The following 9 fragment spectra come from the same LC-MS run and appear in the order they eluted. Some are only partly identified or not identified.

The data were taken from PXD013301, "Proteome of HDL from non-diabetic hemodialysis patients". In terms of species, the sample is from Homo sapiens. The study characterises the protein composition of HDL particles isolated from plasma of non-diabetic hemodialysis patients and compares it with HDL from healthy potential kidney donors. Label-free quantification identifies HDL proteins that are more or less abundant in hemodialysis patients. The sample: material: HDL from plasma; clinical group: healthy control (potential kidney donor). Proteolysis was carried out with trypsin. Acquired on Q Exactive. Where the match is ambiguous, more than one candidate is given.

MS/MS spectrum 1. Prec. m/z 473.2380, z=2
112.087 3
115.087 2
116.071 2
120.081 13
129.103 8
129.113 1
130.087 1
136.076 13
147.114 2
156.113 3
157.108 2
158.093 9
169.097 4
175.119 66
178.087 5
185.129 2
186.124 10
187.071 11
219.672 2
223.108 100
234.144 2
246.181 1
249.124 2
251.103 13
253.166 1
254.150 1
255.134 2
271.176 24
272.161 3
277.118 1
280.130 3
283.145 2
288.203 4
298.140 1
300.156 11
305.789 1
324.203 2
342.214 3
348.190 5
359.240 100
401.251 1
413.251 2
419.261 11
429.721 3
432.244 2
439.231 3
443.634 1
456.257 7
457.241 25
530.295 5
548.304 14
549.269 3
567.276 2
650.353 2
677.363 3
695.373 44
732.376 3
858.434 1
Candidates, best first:
1) SYFEK[+57.0215]SK (likely, 75%)
Fragment ions: 120.081 = imm. F, 129.103 = y1-H2O, 130.087 = y1-NH3, 136.076 = imm. Y, 147.114 = y1, 223.108 = a2, 234.144 = y2, 249.124 = FE-CO internal, 251.103 = b2, 277.118 = FE internal, 348.190 = y5^2+, 401.251 = y3-H2O, 419.261 = y3, 429.721 = y6^2+, 530.295 = y4-H2O, 548.304 = y4, 549.269 = FEK[+57.0215]S internal, 677.363 = y5-H2O, 695.373 = y5, 858.434 = y6

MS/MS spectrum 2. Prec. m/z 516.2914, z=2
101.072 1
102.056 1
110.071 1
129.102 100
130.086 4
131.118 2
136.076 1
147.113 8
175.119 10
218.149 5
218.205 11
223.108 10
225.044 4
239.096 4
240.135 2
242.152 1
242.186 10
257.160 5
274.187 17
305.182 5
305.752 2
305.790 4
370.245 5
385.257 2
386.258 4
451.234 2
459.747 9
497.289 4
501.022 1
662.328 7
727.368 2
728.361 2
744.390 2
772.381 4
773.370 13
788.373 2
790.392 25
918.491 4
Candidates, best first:
1) IKQS[+27.9949]ELSAK (probable, 85%)
Fragment ions: 101.072 = imm. Q, 102.056 = imm. E, 129.102 = y1-H2O, 130.086 = y1-NH3, 147.113 = y1, 218.149 = y2, 242.186 = b2, 305.182 = y3, 370.245 = b3, 451.234 = y8-NH3^2+, 459.747 = y8^2+, 662.328 = y6, 772.381 = y7-H2O, 773.370 = y7-NH3, 790.392 = y7, 918.491 = y8

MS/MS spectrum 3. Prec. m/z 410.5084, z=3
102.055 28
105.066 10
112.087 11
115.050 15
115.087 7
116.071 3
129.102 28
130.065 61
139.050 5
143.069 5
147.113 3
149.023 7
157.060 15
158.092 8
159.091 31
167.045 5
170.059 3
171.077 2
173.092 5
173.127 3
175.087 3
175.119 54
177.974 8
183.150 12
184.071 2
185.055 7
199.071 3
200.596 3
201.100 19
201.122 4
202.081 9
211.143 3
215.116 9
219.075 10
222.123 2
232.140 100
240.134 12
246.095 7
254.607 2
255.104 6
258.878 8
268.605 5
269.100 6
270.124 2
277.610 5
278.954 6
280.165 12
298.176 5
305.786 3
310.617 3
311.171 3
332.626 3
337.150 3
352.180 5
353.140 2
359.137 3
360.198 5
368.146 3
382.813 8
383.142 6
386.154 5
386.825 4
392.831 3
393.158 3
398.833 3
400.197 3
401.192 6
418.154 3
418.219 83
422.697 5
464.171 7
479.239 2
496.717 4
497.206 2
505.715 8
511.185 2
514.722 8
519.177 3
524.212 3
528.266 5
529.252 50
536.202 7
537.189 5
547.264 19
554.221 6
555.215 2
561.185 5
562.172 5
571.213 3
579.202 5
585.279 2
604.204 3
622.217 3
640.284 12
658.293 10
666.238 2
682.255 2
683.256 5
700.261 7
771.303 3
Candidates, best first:
1) SNEKAEEWGR + an aluminium ion in place of three protons (+23.958 Da) (site open) (probable, 90%)
Fragment ions: 102.055 = imm. E, 112.087 = imm. R-NH3, 158.092 = y1-NH3, 159.091 = imm. W, 175.119 = y1, 184.071 = b2-H2O, 185.055 = b2-NH3, 201.100 = y3-NH3^2+, 202.081 = b2, 215.116 = y2-NH3, 232.140 = y2, 353.140 = KAE[+23.9581] internal, 386.154 = y6^2+, 401.192 = y3-NH3, 418.219 = y3, 505.715 = y8-H2O^2+, 514.722 = y8^2+, 529.252 = y4-H2O, 547.264 = y4, 682.255 = y5-H2O, 683.256 = b6, 700.261 = y5, 771.303 = y6

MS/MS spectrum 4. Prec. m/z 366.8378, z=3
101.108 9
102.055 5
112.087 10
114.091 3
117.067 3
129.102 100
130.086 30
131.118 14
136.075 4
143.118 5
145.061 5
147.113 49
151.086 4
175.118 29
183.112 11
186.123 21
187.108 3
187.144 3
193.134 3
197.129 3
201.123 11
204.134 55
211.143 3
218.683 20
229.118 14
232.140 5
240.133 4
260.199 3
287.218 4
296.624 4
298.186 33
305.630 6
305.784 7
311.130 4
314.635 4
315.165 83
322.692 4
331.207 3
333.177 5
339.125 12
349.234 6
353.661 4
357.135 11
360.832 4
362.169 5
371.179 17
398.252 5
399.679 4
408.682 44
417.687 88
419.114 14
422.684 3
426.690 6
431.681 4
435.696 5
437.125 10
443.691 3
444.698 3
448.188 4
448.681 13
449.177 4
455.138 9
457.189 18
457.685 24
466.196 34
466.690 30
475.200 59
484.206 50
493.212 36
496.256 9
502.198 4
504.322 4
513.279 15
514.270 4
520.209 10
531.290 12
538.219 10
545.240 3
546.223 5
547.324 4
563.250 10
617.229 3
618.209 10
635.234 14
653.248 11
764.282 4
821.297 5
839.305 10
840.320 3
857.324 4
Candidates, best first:
1) LDELRDEGK plus an aluminium ion in place of three protons (+23.958 Da), site not determined (probable, 90%)
Fragment ions: 101.108 = imm. K, 102.055 = imm. E, 112.087 = imm. R-NH3, 129.102 = y1-H2O, 130.086 = y1-NH3, 147.113 = y1, 186.123 = y2-H2O, 187.108 = y2-NH3, 201.123 = a2, 204.134 = y2, 229.118 = b2, 305.630 = y5-H2O^2+, 314.635 = y5^2+, 339.125 = y3-H2O, 357.135 = y3, 360.832 = parent-H2O^3+, 362.169 = y6-H2O^2+, 371.179 = y6^2+, 426.690 = y7-H2O^2+, 435.696 = y7^2+, 448.188 = b7^2+, 455.138 = y4-NH3, 484.206 = y8-H2O^2+, 493.212 = y8^2+, 538.219 = LRDE[+23.9581] internal

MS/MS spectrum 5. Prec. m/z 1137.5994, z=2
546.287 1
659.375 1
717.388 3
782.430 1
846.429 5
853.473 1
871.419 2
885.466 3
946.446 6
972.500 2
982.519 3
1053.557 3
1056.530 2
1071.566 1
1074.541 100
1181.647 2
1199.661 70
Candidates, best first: no reliable match

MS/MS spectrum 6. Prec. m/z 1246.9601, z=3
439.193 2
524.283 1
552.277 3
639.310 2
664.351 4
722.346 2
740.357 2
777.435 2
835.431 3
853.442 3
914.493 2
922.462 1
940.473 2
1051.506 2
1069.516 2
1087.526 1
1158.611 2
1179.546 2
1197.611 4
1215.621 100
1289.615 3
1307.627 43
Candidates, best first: not identified

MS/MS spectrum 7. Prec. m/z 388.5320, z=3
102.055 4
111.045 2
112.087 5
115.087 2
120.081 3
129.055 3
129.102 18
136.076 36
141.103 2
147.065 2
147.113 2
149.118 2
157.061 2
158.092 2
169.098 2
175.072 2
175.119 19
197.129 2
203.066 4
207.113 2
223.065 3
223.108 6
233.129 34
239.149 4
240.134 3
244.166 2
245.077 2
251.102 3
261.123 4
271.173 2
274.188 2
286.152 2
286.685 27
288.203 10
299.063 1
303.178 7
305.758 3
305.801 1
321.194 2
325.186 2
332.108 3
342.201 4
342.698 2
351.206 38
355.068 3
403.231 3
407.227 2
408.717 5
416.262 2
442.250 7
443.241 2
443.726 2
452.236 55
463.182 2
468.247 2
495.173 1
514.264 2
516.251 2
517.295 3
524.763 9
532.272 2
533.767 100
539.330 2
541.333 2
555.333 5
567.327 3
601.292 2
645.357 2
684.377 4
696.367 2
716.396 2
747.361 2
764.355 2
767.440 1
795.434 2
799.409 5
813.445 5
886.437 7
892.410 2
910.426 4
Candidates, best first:
1) PYSDELRQR (confident, 99%)
Fragment ions: 102.055 = imm. E, 112.087 = imm. R-NH3, 136.076 = imm. Y, 158.092 = y1-NH3, 175.072 = SD-CO internal, 175.119 = y1, 203.066 = SD internal, 223.108 = YS-CO internal, 233.129 = a2, 245.077 = DE internal, 251.102 = YS internal, 261.123 = b2, 286.152 = y2-NH3, 286.685 = y4^2+, 303.178 = y2, 332.108 = SDE internal, 342.201 = y5-H2O^2+, 351.206 = y5^2+, 408.717 = y6^2+, 442.250 = y3-NH3, 443.726 = y7-NH3^2+, 452.236 = y7^2+, 463.182 = b4, 495.173 = YSDE internal, 514.264 = DELR internal, 524.763 = y8-H2O^2+, 533.767 = y8^2+, 555.333 = y4-NH3, 684.377 = y5-NH3, 799.409 = y6-NH3, 886.437 = y7-NH3

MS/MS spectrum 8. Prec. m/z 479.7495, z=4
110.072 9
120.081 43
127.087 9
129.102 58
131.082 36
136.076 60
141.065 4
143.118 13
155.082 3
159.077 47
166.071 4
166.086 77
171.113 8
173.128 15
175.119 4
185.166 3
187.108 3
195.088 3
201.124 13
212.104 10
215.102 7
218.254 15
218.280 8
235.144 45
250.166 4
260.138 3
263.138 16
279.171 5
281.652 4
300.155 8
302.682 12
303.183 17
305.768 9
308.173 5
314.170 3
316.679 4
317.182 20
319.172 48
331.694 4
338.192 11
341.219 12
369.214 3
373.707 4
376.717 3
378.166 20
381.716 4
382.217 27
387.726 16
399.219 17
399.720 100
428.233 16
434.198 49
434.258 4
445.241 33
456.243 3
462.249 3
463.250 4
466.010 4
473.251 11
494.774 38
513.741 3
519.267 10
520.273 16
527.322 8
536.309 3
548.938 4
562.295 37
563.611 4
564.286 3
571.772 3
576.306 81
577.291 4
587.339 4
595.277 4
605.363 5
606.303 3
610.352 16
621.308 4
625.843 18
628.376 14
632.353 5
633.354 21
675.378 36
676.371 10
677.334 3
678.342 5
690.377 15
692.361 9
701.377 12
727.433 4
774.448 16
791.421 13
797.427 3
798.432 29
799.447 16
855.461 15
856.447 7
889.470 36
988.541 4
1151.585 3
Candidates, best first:
1) VKDLATVYVDVLKDSGR plus a calcium ion in place of two protons (+37.947 Da), site not determined (probable, 90%)
Fragment ions: 136.076 = imm. Y, 175.119 = y1, 281.652 = y5^2+, 314.170 = VDV internal, 319.172 = y3, 338.192 = y6^2+, 378.166 = YVD internal, 387.726 = y7^2+, 434.198 = y4, 445.241 = y8^2+, 494.774 = y9^2+, 562.295 = y5, 563.611 = y15^3+, 571.772 = b10^2+, 576.306 = y10^2+, 606.303 = y16^3+, 621.308 = b11^2+, 625.843 = y11^2+, 675.378 = y6, 676.371 = y12^2+, 774.448 = y7, 889.470 = y8, 988.541 = y9

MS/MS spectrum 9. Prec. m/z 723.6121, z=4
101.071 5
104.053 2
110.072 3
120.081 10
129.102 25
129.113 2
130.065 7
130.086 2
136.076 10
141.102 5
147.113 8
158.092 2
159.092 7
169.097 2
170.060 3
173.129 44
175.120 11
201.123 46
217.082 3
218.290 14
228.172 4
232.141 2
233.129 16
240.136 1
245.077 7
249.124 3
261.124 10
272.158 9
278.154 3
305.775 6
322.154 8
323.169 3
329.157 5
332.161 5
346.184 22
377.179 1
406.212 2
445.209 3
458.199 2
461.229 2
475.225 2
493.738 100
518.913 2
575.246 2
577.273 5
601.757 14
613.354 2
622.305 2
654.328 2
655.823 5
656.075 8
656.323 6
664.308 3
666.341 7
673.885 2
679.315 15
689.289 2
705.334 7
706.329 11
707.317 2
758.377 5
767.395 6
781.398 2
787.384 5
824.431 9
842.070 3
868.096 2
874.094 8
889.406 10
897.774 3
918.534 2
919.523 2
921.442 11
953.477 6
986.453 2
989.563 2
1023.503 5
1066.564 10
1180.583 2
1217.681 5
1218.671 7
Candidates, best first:
1) SLAPYAQDTQEKLN[+0.9840]HQLEGLTFQMK (likely, 70%)
2) SLAPYAQDTQ[+0.9840]EKLNHQLEGLTFQMK (unlikely, 15%)
3) SLAPYAQ[+0.9840]DTQEKLNHQLEGLTFQMK (unlikely, 10%)
The fragments leave the site open.
Fragment ions for the first candidate: 101.071 = imm. Q, 104.053 = imm. M, 110.072 = imm. H, 120.081 = imm. F, 129.102 = y1-H2O, 130.086 = y1-NH3, 136.076 = imm. Y, 147.113 = y1, 173.129 = a2, 201.123 = b2, 261.124 = y2-NH3, 272.158 = b3, 278.154 = y2, 332.161 = APY internal, 377.179 = TFQ internal, 406.212 = y3, 575.246 = PYAQD internal, 654.328 = y5, 655.823 = y22^4+, 656.075 = y22^4+ isotope, 656.323 = y22^4+ 2nd isotope, 666.341 = y11^2+, 787.384 = y20^3+, 824.431 = y7, 874.094 = y22^3+, 897.774 = y23^3+, 953.477 = y8, 1066.564 = y9, 1180.583 = y20^2+